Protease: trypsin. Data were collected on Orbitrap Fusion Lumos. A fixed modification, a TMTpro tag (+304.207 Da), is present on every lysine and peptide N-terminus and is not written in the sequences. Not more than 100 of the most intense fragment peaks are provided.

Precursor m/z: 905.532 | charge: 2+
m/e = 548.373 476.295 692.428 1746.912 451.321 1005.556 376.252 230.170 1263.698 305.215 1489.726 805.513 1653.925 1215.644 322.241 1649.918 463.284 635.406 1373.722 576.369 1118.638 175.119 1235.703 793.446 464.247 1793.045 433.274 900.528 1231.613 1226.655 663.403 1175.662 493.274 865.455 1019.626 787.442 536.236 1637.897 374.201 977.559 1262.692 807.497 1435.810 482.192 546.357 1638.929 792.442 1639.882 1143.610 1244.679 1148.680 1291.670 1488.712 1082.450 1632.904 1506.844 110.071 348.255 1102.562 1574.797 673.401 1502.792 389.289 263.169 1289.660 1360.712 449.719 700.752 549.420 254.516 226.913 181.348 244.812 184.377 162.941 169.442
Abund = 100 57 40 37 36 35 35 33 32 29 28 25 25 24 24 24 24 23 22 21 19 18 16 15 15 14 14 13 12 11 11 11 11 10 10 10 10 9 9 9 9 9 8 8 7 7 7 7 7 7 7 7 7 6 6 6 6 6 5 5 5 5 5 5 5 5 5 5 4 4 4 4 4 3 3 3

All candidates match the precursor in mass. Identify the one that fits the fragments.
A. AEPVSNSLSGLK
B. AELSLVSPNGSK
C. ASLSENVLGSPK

It's C: ASLSENVLGSPK. Count of matched b and y ions: 2 for A, 2 for B and 14 for C.

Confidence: high, 99%
Interpreted peaks: 451.32 is y1, 548.37 is y2, 635.41 is y3, 692.43 is y4, 805.51 is y5, 376.25 is b1, 463.28 is b2, 576.37 is b3, 663.40 is b4, 792.44 is b5, 1005.56 is b7, 1118.64 is b8, 1175.66 is b9, 1262.69 is b10, 1244.68 is b10-18, 348.26 is a1, 977.56 is a7, 305.22 is whole tag